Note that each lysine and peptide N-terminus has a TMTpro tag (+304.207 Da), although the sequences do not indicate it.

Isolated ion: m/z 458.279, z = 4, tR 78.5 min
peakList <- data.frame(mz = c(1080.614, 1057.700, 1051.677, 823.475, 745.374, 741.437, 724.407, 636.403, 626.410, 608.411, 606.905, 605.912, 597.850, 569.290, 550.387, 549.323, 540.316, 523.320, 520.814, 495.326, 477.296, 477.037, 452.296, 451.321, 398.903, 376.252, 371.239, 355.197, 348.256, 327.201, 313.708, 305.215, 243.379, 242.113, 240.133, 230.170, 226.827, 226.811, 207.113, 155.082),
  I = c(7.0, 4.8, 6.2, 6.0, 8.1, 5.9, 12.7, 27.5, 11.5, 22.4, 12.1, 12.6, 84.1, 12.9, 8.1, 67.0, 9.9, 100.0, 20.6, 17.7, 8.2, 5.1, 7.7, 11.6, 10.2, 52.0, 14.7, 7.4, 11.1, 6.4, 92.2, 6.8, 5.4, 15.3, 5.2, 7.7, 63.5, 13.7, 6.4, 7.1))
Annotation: 371.239 y3 +PVR, 626.410 y5 +VR, 313.708 y5++, 741.437 y6 +D, 477.296 y8++ +LV, 520.814 y9++ +S, 549.323 y10++ +G, 597.850 y11++ +P, 398.903 y11+++, 376.252 b1 +A, 523.320 b2 +F, 636.403 b3 +L, 724.407 y6-NH3, 823.475 y7-NH3, 1080.614 y10-NH3, 540.316 y10-H2O++, 348.256 a1, 495.326 a2, 608.411 a3, 155.082 internal-PG, 242.113 internal-PGS, 355.197 internal-LPGS, 452.296 internal-VRPV, 569.290 internal-PGSLVD, 305.215 cleaved tag
First choice: AFLPGSLVDVRPVR 99%
Chemical formula: C78[13C]7H141N21[15N]2O21 | Calculated mass: 1829.0848 Da | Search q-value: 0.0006 | Observed mass: 1829.087 Da | Order taken from the database: L7-V8, V10-R11, P12-R14

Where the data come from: Proteins were proteolysed with trypsin. Note that the instrument was Orbitrap Fusion Lumos.